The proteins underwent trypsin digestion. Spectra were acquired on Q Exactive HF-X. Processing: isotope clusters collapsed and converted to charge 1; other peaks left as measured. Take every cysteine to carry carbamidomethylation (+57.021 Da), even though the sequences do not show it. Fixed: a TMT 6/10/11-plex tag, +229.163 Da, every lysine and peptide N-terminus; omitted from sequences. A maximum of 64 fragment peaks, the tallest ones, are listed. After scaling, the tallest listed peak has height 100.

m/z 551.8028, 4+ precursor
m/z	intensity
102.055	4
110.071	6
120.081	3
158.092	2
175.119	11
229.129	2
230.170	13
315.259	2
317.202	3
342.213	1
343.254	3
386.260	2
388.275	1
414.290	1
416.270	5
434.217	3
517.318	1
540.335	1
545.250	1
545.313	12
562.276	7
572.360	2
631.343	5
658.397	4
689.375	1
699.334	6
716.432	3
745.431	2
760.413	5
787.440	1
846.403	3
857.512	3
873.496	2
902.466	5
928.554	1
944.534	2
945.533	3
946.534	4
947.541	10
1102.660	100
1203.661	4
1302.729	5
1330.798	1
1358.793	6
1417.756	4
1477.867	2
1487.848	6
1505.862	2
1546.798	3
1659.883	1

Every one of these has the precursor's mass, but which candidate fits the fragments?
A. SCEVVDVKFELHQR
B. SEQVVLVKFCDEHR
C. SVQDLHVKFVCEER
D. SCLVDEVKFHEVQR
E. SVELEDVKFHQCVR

E - SVELEDVKFHQCVR.

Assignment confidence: 0.99
Labelled peaks: 102.055 = imm(E); 110.071 = imm(H); 120.081 = imm(F); 158.092 = y1-NH3; 175.119 = y1; 230.170 = whole tag; 317.202 = b1; 388.275 = a2; 416.270 = b2; 434.217 = y3; 517.318 = a3; 545.250 = y4-NH3; 545.313 = b3; 562.276 = y4; 572.360 = internal-DVK; 658.397 = b4; 699.334 = y5; 787.440 = b5; 846.403 = y6; 902.466 = b6; 1203.661 = y7; 1302.729 = y8; 1330.798 = a8; 1358.793 = b8; 1417.756 = y9; 1477.867 = a9; 1487.848 = b9-H2O; 1505.862 = b9; 1546.798 = y10; 1659.883 = y11